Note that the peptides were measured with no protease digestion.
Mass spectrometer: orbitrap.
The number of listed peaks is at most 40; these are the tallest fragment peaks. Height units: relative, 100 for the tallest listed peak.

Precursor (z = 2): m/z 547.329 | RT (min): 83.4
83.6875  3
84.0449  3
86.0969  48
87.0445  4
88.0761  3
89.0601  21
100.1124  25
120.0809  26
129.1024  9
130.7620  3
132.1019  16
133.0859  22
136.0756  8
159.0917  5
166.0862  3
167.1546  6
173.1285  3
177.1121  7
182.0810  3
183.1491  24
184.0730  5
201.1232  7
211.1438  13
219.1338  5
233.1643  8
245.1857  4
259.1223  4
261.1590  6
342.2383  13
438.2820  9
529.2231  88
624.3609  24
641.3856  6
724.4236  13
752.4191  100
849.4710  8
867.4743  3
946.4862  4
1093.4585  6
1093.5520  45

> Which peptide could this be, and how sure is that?
- RLPAWQPIL (very likely, 85%)
- RLPAWQPLL (long shot, 15%)

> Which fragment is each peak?
752.4191 b(6), 86.0969 imm. L/I, 624.3609 b(5), 132.1019 y(1), 724.4236 a(6), 342.2383 y(3), 438.2820 b(4), 849.4710 b(7), 159.0917 imm. W, 245.1857 y(2), 84.0449 imm. Q-NH3